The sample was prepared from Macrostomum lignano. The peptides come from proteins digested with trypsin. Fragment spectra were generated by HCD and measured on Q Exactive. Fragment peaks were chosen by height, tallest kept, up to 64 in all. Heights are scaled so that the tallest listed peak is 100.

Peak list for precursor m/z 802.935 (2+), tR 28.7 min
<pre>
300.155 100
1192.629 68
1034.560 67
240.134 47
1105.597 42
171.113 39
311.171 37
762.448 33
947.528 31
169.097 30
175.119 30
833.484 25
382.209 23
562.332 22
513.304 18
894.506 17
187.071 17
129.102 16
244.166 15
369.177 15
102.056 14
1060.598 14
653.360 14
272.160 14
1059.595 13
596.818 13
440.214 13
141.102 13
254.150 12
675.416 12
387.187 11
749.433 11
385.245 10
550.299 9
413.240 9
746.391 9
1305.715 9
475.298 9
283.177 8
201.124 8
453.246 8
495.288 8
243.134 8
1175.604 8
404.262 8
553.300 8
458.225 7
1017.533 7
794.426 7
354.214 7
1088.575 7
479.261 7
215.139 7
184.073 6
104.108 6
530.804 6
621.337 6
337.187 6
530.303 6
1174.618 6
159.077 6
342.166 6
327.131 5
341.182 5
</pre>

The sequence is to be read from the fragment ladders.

Neutral mass 1603.855 Da (precursor m/z 802.935, 2+).

y fragments, read from the C-terminus, starting with one water and one proton (19.018):
y1 175.119: +156.101 = R
y3 404.262: +229.143 = tentatively K + T, order unknown
y4 475.298: +71.036 = A
y5 562.332: +87.034 = S
y6 675.416: +113.084 = L/I
y7 762.448: +87.032 = S
y8 833.484: +71.036 = A
y9 947.528: +114.044 = N
y10 1034.560: +87.032 = S
y11 1105.597: +71.037 = A
y12 1192.629: +87.032 = S
y13 1305.715: +113.086 = L/I
Last y ion to MH+: 299.15 = tentatively L/I + W, order unknown

b ladder, starting at 1.007 for a proton, read from the N-terminus:
b2 171.113: +170.106 = tentatively A + V, or G + L/I, order unknown
b3 300.155: +129.042 = E
b4 413.240: +113.085 = L/I

From these steps alone: <gap 170.106>ELSASNASLSA<gap 229.143>R. L stands for leucine or isoleucine, which have the same mass.

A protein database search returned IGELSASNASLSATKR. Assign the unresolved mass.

IG accounts for the 170.106 gap (calc. 170.106).
TK accounts for the 229.143 gap (calc. 229.143).
Peptide mass: 1603.853 Da (calculated).

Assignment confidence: 0.99
Ion assignments:
  102.056 E immonium
  159.077 int. SA
  171.113 b2
  175.119 y1
  187.071 int. GE
  201.124 int. LS
  215.139 int. EL-CO
  243.134 int. EL
  272.160 a3
  300.155 b3
  385.245 a4
  387.187 int. GELS
  404.262 y3
  413.240 b4
  475.298 y4
  553.300 y11 2+
  562.332 y5
  596.818 y12 2+
  653.360 y13 2+
  675.416 y6
  746.391 y15 2+
  762.448 y7
  794.426 precursor-NH3 2+
  833.484 y8
  947.528 y9
  1017.533 y10-NH3
  1034.560 y10
  1088.575 y11-NH3
  1105.597 y11
  1174.618 y12-H2O
  1175.604 y12-NH3
  1192.629 y12
  1305.715 y13